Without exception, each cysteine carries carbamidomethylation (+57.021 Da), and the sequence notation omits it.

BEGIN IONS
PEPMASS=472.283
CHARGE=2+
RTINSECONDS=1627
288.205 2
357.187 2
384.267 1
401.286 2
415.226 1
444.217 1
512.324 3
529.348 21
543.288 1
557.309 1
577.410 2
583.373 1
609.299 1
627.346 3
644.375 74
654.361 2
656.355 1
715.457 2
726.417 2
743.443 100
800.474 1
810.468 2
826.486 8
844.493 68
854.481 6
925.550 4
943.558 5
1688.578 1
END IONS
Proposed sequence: VTVDQLLR
Assignment confidence: confident
Modifications: none; Molecular formula: C41H74N12O13; Matched intensity: 92%; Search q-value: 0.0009; Neutral mass: 942.551 Da; Residues whose order the peaks leave open: L7-R8
Marked peaks: [(288.205, "y2+"), (384.267, "y3-NH3+"), (401.286, "y3+"), (415.226, "b4+"), (512.324, "y4-NH3+"), (529.348, "y4+"), (543.288, "b5+"), (627.346, "y5-NH3+"), (644.375, "y5+"), (656.355, "b6+"), (726.417, "y6-NH3+"), (743.443, "y6+"), (826.486, "y7-H2O+"), (844.493, "y7+"), (943.558, "prec+")]

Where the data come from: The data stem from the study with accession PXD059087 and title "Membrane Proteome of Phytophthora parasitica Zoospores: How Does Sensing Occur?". Taxonomy: Phytophthora nicotianae. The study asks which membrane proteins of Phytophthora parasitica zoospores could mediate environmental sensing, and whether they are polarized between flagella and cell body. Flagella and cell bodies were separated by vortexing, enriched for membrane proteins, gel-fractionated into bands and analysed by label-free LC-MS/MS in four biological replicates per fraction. Sample details: material: zoospore flagella membrane fraction; time: zoospore stage; medium: V8 liquid medium, then 2% water agar for 7 days, zoospores released in water; extract: membrane-enriched (Mem-PER), SDS-PAGE gel band in-gel tryptic digest. Peptides were generated by digestion with trypsin. Measurements were performed with timsTOF Pro as the instrument.